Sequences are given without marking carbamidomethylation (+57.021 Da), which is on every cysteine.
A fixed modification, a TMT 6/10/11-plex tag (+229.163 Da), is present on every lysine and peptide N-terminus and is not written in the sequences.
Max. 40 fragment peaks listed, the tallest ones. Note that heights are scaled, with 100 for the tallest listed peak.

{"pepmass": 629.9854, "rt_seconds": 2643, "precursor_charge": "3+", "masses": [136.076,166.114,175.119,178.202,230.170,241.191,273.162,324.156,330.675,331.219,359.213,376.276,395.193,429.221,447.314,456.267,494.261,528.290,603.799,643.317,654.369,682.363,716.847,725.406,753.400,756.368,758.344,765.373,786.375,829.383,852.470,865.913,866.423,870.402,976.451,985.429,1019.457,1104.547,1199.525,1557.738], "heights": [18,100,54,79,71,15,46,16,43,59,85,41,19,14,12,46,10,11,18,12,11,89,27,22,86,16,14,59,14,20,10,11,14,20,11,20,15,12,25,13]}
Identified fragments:
175.119  y(1)
331.219  y(2)
166.114  y(2)²⁺
273.162  y(4)²⁺
330.675  y(5)²⁺
603.799  y(10)²⁺
716.847  y(12)²⁺
765.373  y(13)²⁺
359.213  b(1)
456.267  b(2)
682.363  b(4)
753.400  b(5)
852.470  b(6)
1557.738  b(12)
429.221  y(3)-NH3
528.290  y(4)-NH3
643.317  y(5)-NH3
758.344  y(6)-NH3
829.383  y(7)-NH3
1019.457  y(8)-NH3
756.368  y(13)-H2O²⁺
654.369  a(4)
725.406  a(5)
324.156  internal PPE
395.193  internal PPEA
494.261  internal PPEAV
230.170  tag ion
Match: EPPEAVW[+3.9949]ADDVDRR (confidence 90%)
PTMs: oxidation to kynurenine on W7
Bonds covered: 9 of 13
From protein: Pyruvate kinase PKLR (Pklr, P53657)
Protein's organism: Mus musculus

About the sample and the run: The biological material was derived from Mus musculus. Experimental condition: run type: fraction series; material: liver; genotype: Hlcs floxed; time: 24 h fasted; tmt mix: eGFP-injected control and iCre-injected Hlcs liver knockout; fraction: 6. The protease used was trypsin. Instrument: Orbitrap Fusion Lumos (fragmentation by HCD).